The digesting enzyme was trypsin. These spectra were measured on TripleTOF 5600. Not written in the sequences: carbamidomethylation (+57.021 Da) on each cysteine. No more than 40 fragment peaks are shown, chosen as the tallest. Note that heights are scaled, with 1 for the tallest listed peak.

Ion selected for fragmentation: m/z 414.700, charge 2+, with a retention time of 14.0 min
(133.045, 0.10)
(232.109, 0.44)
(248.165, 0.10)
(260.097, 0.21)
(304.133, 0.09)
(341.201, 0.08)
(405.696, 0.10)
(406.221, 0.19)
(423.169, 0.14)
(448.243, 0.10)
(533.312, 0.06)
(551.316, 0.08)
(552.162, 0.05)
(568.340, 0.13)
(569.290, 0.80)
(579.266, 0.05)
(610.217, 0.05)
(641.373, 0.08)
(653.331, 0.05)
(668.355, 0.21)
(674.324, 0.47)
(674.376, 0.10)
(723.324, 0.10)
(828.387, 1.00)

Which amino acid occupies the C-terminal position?
That is lysine (K).

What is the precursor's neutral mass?
827.385 Da, which is the difference m/z − 1.00728 multiplied by 2.

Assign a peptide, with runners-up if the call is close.
CVYSATK, probability 95%

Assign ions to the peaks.
- a1, 133.045
- a2, 232.109
- y2, 248.165
- parent-H2O²⁺, 405.696
- b3, 423.169
- y5, 569.290
- y6, 668.355
- parent, 828.387

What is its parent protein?
Dehydrogenase/reductase SDR family member 6 (Bdh2, Q8JZV9), residues 145 to 151.